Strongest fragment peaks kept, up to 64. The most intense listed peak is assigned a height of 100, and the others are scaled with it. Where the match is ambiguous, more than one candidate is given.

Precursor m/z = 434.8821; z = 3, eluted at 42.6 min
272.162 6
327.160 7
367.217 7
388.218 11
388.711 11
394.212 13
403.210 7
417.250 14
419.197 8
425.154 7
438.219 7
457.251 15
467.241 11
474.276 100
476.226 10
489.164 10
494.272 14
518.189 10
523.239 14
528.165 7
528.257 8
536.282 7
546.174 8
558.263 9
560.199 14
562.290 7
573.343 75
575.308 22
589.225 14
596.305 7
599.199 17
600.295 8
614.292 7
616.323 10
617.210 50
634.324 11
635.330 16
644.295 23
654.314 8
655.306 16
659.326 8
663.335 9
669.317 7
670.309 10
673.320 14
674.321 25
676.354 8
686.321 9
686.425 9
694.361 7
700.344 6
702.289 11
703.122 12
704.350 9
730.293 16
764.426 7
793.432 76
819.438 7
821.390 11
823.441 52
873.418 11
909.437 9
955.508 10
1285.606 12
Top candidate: (-17.03)-QM(+15.99)TEAIGPSTIR
Confidence: highly likely
Alternatives: none
PTMs: cyclisation to pyroglutamate on the N-terminus and oxidation on M2
Theoretical neutral mass: 1301.6286 Da
Precursor mass error: -3.1 ppm
Share of listed intensity explained: 12%
Fragment annotation: 573.343: y_5, 730.293: b_7, 560.199: b_5, 489.164: b_4, 596.305: y_11++

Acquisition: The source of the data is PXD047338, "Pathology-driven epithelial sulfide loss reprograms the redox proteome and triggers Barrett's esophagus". The biological source of the sample is Homo sapiens. Protein cleavage by trypsin. The spectra were recorded on timsTOF Pro 2.